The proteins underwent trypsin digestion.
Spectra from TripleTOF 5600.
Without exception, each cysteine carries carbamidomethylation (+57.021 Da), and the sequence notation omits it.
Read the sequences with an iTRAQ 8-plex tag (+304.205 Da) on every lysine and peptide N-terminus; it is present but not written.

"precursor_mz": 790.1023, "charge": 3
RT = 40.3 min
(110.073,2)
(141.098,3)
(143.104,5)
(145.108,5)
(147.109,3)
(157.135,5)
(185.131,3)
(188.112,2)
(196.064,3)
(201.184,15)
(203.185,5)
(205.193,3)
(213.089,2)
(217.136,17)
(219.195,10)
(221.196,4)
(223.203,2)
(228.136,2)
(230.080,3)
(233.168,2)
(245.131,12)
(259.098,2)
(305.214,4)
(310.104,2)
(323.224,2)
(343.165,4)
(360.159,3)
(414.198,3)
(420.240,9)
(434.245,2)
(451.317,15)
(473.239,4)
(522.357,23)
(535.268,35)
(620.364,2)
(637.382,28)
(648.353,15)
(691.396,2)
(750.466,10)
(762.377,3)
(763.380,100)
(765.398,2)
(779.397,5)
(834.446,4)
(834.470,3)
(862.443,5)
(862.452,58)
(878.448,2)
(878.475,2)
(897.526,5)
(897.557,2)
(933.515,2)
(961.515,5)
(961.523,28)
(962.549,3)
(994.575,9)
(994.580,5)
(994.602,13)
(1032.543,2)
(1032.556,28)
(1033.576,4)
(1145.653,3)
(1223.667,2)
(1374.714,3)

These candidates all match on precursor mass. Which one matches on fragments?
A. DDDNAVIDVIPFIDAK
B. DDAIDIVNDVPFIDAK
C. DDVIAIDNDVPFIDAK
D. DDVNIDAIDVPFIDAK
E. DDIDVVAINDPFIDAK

Candidate E: DDIDVVAINDPFIDAK.

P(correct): 99%
Fragment ions: 763.38: b4; 535.27: b2; 1032.56: b7; 637.38: y3; 522.36: y2; 217.14: int PF-CO; 648.35: b3; 451.32: y1; 245.13: int PF; 750.47: y4; 420.24: b1; 862.44: b5; 961.52: b6; 897.53: y5; 994.58: y6; 343.17: int IND; 305.21: whole tag; 473.24: int DPFI; 834.45: a5; 360.16: int DPF; 1374.71: b10; 414.20: int AIND; 1145.65: b8; 933.52: a6; 213.09: int DP; 1223.67: y8; 228.14: int IN; 620.36: a3